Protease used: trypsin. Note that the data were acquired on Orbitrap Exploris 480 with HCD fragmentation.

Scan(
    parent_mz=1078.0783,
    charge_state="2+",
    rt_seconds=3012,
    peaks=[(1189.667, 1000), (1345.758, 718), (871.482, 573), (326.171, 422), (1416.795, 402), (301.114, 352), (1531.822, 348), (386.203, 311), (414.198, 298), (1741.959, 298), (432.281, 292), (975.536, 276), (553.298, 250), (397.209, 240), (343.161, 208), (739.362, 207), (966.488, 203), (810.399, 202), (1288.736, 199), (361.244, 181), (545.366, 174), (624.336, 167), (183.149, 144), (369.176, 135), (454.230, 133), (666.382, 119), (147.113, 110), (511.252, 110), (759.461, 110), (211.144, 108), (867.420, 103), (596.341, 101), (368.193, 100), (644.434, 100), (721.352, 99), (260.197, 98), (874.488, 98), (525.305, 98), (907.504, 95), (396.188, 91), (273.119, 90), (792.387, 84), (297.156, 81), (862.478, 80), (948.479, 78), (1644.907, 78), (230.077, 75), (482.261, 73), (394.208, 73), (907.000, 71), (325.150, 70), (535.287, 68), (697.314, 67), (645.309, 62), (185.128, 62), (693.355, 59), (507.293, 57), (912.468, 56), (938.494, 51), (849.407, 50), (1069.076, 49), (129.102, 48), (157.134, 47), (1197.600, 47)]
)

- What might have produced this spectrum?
  LGGDAPLDAGVLTTDDVIATIK (very strong, 99%)

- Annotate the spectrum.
  y1-H2O (129.102), y1 (147.113), IA-CO internal (157.134), PL-CO internal (183.149), IA internal (185.128), PL internal (211.144), GGD internal (230.077), y2 (260.197), GGDA internal (301.114), b4-H2O (325.150), PLD internal (326.171), b4 (343.161), y3 (361.244), a5 (386.203), b5-H2O (396.188), DAPL internal (397.209), b5 (414.198), y4 (432.281), PLDAG internal (454.230), b6 (511.252), y5 (545.366), PLDAGV internal (553.298), a7 (596.341), b7 (624.336), y6 (644.434), b8-H2O (721.352), b8 (739.362), y7 (759.461), b9-H2O (792.387), b9 (810.399), b10-H2O (849.407), y17-H2O++ (862.478), b10 (867.420), y17++ (871.482), y8 (874.488), y18++ (907.000), y18++ isotope (907.504), a11 (938.494), b11-H2O (948.479), b11 (966.488), y9 (975.536), prec-H2O++ (1069.076), y11 (1189.667), y12 (1288.736), y13 (1345.758), y14 (1416.795), y15 (1531.822), y16 (1644.907), y17 (1741.959)

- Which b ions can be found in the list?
  b4, b5, b6, b7, b8, b9, b10 and b11.

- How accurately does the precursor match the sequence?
  The calculated value is m/z 1078.0783, and the resulting error is 0.0 ppm.

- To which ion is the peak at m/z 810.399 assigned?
  The ion b9 accounts for m/z 810.399: the first 9 residues (LGGDAPLDA), charge 1+.

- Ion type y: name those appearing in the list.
  y1, y2, y3, y4, y5, y6, y7, y8, y9, y11, y12, y13, y14, y15, y16, y17 and y18.